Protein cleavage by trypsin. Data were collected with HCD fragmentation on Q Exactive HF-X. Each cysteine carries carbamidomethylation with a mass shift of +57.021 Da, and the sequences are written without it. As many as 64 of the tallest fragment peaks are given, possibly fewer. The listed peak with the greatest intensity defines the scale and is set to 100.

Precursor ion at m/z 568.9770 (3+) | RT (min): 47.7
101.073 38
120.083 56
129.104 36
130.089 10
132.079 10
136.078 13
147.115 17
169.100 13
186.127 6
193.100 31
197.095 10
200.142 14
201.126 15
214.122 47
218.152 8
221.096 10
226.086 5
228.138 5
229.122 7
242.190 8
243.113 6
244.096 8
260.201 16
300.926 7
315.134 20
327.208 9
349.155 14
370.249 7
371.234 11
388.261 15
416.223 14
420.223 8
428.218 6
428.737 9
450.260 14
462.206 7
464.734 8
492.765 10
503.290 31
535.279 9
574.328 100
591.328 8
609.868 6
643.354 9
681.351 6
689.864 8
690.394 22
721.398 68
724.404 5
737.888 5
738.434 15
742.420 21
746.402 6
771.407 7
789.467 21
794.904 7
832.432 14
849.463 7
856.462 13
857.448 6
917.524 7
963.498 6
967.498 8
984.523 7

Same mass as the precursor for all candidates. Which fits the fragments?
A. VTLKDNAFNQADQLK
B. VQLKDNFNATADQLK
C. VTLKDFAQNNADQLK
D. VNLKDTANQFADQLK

Answer: D
Matched b and y fragment ions: 8 for A, 7 for B, 6 for C and 17 for D.

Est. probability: 99%
Ion assignments: y1 (147.115) | y2 (260.201) | y3 (388.261) | y4 (503.290) | y5 (574.328) | y6 (721.398) | y7 (849.463) | y8 (963.498) | y12 2+ (689.864) | y13 2+ (746.402) | b2 (214.122) | b3 (327.208) | b7 (742.420) | b8 (856.462) | b8 2+ (428.737) | b9 (984.523) | b9 2+ (492.765) | y1-H2O (129.104) | y1-NH3 (130.089) | y2-H2O (242.190) | y3-H2O (370.249) | y3-NH3 (371.234) | y7-NH3 (832.432) | y7-H2O 2+ (416.223) | y12-NH3 2+ (681.351) | y13-NH3 2+ (737.888) | b2-NH3 (197.095) | b7-H2O (724.404) | b8-NH3 2+ (420.223) | b9-NH3 (967.498) | a2 (186.127) | int. NL-CO (200.142) | int. NL (228.138) | int. NQ (243.113) | int. DQ (244.096) | int. ADQ (315.134) | int. ADQL (428.218) | int. QFAD (462.206) | imm Q (101.073) | imm F (120.083)